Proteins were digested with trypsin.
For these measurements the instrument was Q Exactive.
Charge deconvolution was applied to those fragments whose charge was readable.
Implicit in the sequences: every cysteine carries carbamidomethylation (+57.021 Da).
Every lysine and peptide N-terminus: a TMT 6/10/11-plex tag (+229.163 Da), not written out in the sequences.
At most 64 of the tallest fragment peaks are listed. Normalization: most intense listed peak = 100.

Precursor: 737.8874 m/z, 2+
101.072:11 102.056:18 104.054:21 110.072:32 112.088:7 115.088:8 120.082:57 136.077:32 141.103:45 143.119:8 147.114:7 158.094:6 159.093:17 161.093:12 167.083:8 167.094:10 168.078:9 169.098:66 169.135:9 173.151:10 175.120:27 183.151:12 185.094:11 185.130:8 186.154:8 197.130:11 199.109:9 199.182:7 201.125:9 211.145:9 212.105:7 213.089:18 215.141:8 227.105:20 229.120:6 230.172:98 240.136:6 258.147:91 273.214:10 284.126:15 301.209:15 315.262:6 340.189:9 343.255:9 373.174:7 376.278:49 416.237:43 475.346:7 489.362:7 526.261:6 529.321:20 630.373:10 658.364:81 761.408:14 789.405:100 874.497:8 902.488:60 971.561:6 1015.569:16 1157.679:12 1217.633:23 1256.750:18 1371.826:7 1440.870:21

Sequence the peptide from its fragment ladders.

Precursor: m/z 737.8874; charge: 2+; neutral mass: 1473.760 Da.

y ladder from the C-terminus, baseline water + proton = 19.018:
y2 161.093: +142.075 = perhaps A + A
y3 258.147: +97.054 = P
y4 373.174: +115.027 = D
Final y -> MH+: 1101.59 = residues left unassigned

b ladder from the N-terminus, baseline proton = 1.007:
b1 301.209: +300.202 = A with the terminal +229.16
b2 416.237: +115.028 = D
b3 529.321: +113.084 = L/I
b4 658.364: +129.043 = E
b5 789.405: +131.041 = M
b6 902.488: +113.083 = L/I
b7 1015.569: +113.081 = L/I
b9 1217.633: +202.064 = maybe A + M, or D + S; order not shown
From the last b ion up to MH+ less water: 239.12 = residues left unassigned

The complement of y 373.174 lies 87.03 from b 1015.569: S

Result: ADLEMLLSDP[gap 142.075], incomplete where a mass is shown. L stands for leucine or isoleucine, which have the same mass.

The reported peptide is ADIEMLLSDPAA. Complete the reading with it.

- AA: calculated 142.074, observed 142.075
Its calculated mass is 1473.759 Da, and the precursor gives 1473.760.

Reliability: confident
Matched peaks: 102.06 is imm(E) | 104.05 is imm(M) | 161.09 is y2 | 230.17 is whole tag | 240.14 is y3-H2O | 258.15 is y3 | 273.21 is a1 | 284.13 is internal DPA | 301.21 is b1 | 373.17 is y4 | 416.24 is b2 | 529.32 is b3 | 630.37 is a4 | 658.36 is b4 | 761.41 is a5 | 789.41 is b5 | 874.50 is a6 | 902.49 is b6 | 1015.57 is b7 | 1217.63 is b9